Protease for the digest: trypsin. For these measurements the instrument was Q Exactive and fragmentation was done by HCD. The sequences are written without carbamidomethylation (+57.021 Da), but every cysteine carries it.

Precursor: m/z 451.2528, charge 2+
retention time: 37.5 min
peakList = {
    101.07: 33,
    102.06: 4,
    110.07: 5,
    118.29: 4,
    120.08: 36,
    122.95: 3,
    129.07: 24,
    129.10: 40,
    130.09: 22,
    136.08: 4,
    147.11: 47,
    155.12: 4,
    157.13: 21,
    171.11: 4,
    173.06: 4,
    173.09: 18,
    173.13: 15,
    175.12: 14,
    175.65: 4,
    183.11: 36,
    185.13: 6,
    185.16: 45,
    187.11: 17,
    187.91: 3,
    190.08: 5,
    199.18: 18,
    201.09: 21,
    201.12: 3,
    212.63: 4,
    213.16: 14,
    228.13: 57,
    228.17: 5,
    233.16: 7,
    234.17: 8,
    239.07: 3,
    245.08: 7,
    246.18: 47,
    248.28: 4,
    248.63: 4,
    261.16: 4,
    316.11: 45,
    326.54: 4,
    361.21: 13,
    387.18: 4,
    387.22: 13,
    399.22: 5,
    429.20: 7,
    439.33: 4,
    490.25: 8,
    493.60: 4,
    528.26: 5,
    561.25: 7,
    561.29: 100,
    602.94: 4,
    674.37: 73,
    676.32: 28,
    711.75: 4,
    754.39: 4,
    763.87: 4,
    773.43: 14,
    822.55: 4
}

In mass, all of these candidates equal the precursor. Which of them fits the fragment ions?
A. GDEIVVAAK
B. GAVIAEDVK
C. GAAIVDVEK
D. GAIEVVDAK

Choice B, GAVIAEDVK. Matched b and y ions by option: 2 for A, 10 for B, 5 for C and 4 for D.

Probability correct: 0.99
Assigned peaks:
  101.07 a2
  102.06 immonium E
  129.07 b2
  129.10 y1-18
  130.09 y1-17
  147.11 y1
  157.13 internal-IA-28
  171.11 internal-AV
  173.09 internal-AE-28
  185.13 internal-IA
  185.16 internal-VI-28
  201.09 internal-AE
  213.16 internal-VI
  228.13 b3
  228.17 y2-18
  245.08 internal-ED
  246.18 y2
  316.11 internal-AED
  361.21 y3
  387.22 y7(2+)
  429.20 internal-IAED
  490.25 y4
  561.29 y5
  674.37 y6
  773.43 y7